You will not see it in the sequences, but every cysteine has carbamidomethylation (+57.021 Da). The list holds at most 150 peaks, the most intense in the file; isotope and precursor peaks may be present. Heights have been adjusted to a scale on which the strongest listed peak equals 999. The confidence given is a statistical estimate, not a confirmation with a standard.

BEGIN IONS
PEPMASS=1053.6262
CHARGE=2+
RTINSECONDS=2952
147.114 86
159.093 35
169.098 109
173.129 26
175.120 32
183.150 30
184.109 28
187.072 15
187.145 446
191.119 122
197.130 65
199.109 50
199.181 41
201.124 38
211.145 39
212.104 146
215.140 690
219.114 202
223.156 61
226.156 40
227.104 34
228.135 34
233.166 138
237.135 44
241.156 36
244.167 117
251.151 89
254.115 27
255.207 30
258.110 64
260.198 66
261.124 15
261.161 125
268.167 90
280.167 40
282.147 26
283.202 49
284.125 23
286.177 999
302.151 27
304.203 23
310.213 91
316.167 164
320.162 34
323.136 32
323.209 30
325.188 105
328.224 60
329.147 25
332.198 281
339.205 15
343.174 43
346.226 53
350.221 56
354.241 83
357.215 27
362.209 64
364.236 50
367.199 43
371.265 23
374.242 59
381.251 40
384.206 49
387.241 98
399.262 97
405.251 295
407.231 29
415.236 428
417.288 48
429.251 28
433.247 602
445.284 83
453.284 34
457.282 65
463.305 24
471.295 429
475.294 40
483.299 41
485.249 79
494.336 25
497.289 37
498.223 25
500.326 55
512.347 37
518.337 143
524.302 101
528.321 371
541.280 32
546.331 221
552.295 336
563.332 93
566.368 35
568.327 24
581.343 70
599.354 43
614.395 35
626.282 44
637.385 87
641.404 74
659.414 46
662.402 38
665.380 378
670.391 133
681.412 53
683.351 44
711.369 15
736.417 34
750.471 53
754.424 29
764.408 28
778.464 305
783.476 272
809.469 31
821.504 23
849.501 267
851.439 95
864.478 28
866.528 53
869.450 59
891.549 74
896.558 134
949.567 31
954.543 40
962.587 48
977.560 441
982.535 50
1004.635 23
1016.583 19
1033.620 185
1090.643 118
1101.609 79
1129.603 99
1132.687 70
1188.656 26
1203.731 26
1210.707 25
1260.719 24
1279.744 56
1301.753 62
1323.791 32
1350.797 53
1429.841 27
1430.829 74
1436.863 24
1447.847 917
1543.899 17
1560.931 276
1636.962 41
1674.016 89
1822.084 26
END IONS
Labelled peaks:
m/z 147.11: y1
m/z 169.10: internal PA
m/z 183.15: internal LP-CO
m/z 184.11: internal PN-CO
m/z 187.15: a2
m/z 191.12: internal AF-CO
m/z 197.13: b2-H2O
m/z 211.15: internal LP
m/z 212.10: internal PN
m/z 215.14: b2
m/z 219.11: internal AF
m/z 223.16: internal HI-CO
m/z 228.14: internal NL
m/z 233.17: internal FI-CO
m/z 237.14: internal VH
m/z 251.15: internal HI
m/z 260.20: y2
m/z 261.16: internal FI
m/z 268.17: b3-H2O
m/z 286.18: b3
m/z 316.17: internal PAF
m/z 325.19: internal PNL
m/z 332.20: internal LAF
m/z 350.22: internal VHI
m/z 357.22: y3-NH3
m/z 364.24: internal HIL
m/z 374.24: y3
m/z 384.21: internal FVH
m/z 405.25: a4
m/z 415.24: b4-H2O
m/z 429.25: internal LPAF
m/z 433.25: b4
m/z 445.28: internal LAFI
m/z 453.28: y4-H2O
m/z 463.31: internal VHIL
m/z 471.30: y4
m/z 497.29: internal FVHI
m/z 518.34: a5
m/z 528.32: b5-H2O
m/z 546.33: b5
m/z 552.30: internal PAFVH
m/z 599.35: y5
m/z 641.40: b6-H2O
m/z 659.41: b6
m/z 662.40: b12++
m/z 665.38: internal PAFVHI
m/z 670.39: y6
m/z 783.48: y7
m/z 896.56: y8
m/z 1033.62: y9
m/z 1132.69: y10
m/z 1210.71: b11
m/z 1323.79: b12
m/z 1350.80: y12
m/z 1430.83: y13-NH3
m/z 1436.86: b13
m/z 1447.85: y13
m/z 1543.90: y14-NH3
m/z 1560.93: y14
m/z 1674.02: y15
Rank 1: TLAFILPAFVHILAQPNLK (99%)
Molecular formula: C103H164N24O23 | Calculated monoisotopic mass: 2105.2401 Da | Error: -1.1 ppm | Share of listed intensity explained: 67% | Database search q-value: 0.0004 | Taxon: Plasmodium falciparum | Precursor neutral mass: 2105.238 Da | Order not fixed by the main ion series: T1-L2, A8-F9

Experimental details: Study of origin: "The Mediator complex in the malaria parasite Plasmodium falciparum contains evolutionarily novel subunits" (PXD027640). The sample was sourced from Plasmodium falciparum 3D7. Conditions of this sample: strain: 3D7; genotype: PfMed31 HA-tagged; treatment: bait: PfMed31-HA. The protein sample was treated with trypsin for digestion. Measurements were performed with Q Exactive as the instrument.